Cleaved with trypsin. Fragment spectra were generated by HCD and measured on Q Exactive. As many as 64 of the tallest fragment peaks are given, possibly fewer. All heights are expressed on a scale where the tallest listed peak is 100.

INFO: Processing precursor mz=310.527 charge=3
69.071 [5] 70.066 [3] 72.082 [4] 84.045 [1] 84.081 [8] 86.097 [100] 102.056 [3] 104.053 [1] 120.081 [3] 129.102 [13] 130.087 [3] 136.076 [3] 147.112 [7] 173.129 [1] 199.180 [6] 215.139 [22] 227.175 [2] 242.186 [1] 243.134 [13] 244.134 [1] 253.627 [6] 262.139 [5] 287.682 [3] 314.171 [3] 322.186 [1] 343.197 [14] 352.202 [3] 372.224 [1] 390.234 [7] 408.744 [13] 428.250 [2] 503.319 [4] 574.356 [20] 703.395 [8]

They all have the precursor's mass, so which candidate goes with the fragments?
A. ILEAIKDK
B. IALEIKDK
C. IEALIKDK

ILEAIKDK, choice A.

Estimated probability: 0.99
Peak assignments: 84.045 (imm(E-H2O)); 84.081 (imm(K-NH3)); 86.097 (imm(L/I)); 102.056 (imm(E)); 129.102 (y1-H2O); 130.087 (y1-NH3); 147.112 (y1); 199.180 (a2); 215.139 (int. LE-CO); 227.175 (b2); 242.186 (int. IK); 243.134 (int. LE); 262.139 (y2); 287.682 (y5^2); 314.171 (int. LEA); 343.197 (y6-H2O^2); 352.202 (y6^2); 372.224 (y3-H2O); 390.234 (y3); 408.744 (y7^2); 428.250 (int. AIKD); 503.319 (y4); 574.356 (y5); 703.395 (y6)